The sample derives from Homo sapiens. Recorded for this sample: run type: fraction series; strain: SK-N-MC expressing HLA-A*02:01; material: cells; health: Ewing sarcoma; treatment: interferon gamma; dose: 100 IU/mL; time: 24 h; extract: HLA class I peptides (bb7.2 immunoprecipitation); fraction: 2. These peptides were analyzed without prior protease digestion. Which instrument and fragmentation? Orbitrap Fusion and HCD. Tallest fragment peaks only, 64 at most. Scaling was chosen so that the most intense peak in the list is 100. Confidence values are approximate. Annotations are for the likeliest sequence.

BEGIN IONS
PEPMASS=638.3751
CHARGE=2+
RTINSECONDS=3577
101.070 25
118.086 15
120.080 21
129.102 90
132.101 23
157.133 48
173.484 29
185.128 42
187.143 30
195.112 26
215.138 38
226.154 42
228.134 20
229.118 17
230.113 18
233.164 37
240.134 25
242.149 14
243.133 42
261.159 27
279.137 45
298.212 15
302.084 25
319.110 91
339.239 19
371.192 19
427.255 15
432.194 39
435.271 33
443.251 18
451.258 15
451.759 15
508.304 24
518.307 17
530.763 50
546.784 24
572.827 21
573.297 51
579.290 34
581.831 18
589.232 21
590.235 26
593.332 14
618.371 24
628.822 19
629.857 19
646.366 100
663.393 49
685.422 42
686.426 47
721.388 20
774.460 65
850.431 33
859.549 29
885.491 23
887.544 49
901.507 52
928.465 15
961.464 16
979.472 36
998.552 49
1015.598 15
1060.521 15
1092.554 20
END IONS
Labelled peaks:
101.070 → immonium Q
120.080 → immonium F
132.101 → y1
243.133 → y2-H2O
371.192 → y3-H2O
435.271 → b7-H2O++
508.304 → b8++
518.307 → b4
572.827 → b9++
618.371 → a5
629.857 → precursor-NH3++
646.366 → b5
774.460 → b6
859.549 → a7
887.544 → b7
1015.598 → b8
Sequence: RLFTQKLQEL
Match probability: 99%
Modified residues: none | Molecular formula: C58H98N16O16 | Precursor mass error: +0.8 ppm | Matched intensity: 26% | Bonds covered: 6 of 9 | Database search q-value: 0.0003 | Protein's organism: Homo sapiens
Probable second peptide in the scan: ALLEEQKSVM(ox)L, charge 2, m/z 638.85; its peaks: b2 185.128, y2 279.137, b3 298.212, b4 427.255, y5 593.332, y6 721.388, y7 850.431, y8 979.472, b9 998.552, y9 1092.554